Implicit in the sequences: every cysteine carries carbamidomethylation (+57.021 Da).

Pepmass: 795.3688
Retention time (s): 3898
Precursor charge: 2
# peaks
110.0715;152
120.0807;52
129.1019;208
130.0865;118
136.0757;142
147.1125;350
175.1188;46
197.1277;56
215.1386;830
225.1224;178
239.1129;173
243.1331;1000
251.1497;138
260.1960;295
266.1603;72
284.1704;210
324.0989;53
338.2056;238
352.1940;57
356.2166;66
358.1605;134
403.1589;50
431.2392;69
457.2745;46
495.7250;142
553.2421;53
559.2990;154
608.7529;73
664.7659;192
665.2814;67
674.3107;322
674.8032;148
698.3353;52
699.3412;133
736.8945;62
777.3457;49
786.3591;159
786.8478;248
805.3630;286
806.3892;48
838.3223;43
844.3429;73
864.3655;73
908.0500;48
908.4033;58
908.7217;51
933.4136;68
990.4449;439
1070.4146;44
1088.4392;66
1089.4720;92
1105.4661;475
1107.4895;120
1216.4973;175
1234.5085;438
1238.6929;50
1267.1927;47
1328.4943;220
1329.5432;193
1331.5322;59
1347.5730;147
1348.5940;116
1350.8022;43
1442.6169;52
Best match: ELLEDGQMDQFHK (secure, 99%)
Molecular formula: C68H104N18O24S
Measured neutral mass: 1588.723 Da
Annotated peaks: 110.0715 H immonium | 120.0807 F immonium | 129.1019 y1-H2O | 130.0865 y1-NH3 | 147.1125 y1 | 215.1386 a2 | 225.1224 b2-H2O | 243.1331 b2 | 266.1603 y2-H2O | 284.1704 y2 | 338.2056 b3-H2O | 356.2166 b3 | 358.1605 int(LED) | 431.2392 y3 | 495.7250 y8++ | 553.2421 y9++ | 559.2990 y4 | 608.7529 y10-H2O++ | 674.3107 y11++ | 786.3591 parent-H2O++ | 786.8478 parent-NH3++ | 805.3630 y6 | 933.4136 y7 | 990.4449 y8 | 1088.4392 y9-NH3 | 1105.4661 y9 | 1216.4973 y10-H2O | 1234.5085 y10

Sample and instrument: The biological material was derived from Homo sapiens. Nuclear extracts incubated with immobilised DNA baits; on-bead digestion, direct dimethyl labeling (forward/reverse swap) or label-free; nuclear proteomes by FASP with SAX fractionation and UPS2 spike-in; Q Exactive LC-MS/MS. Sample details: strain: K562; treatment: none (nuclear proteome); extract: nuclear extract, FASP digest; method: label-free, SAX fractionation; fraction: SAX pH 5. Frag. method: HCD.